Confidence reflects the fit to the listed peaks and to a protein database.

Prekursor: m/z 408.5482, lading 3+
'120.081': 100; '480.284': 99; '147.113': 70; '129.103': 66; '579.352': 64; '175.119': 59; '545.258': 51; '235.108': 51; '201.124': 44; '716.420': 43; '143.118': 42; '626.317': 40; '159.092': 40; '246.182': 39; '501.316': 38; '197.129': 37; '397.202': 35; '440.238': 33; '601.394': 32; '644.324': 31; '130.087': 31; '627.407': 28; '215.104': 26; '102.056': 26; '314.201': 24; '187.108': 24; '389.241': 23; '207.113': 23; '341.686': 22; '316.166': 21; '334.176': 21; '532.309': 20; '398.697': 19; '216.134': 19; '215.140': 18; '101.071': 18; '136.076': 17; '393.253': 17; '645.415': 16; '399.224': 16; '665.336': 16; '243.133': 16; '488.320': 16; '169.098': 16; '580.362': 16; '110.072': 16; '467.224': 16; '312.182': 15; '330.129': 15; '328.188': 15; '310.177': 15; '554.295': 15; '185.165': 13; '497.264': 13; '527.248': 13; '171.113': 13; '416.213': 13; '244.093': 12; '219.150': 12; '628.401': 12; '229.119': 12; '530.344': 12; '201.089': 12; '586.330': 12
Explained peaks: y1+ 175.119 | y2+ 312.182 | y3+ 440.238 | y4+ 626.317 | b4-H2O+ 467.224 | a1+ 101.071 | imm(E) 102.056 | imm(H) 110.072 | imm(W) 159.092
Peptide candidates:
1) QLENIWQHR [0.90]
Formula: C54H82N18O15 | Calculated monoisotopic mass: 1222.6207 Da | Precursor error: +1.7 ppm | Observed mass: 1222.623 Da
Apparently also in the isolation window: SKAEEVVSFVK, charge 3, m/z 408.23; its peaks: y1+ 147.113 | b2+ 216.134 | y2+ 246.182 | y3+ 393.253 | b4+ 416.213 | y4+ 480.284 | b5+ 545.258 | y5+ 579.352 | b6+ 644.324

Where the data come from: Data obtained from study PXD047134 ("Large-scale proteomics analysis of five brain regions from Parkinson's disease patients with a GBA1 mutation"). In terms of species, the sample is from Homo sapiens. Recorded for this sample: material: brain tissue; clinical group: idiopathic Parkinson's disease. Proteins were subjected to digestion with trypsin. Recorded with HCD fragmentation (instrument: Q Exactive HF).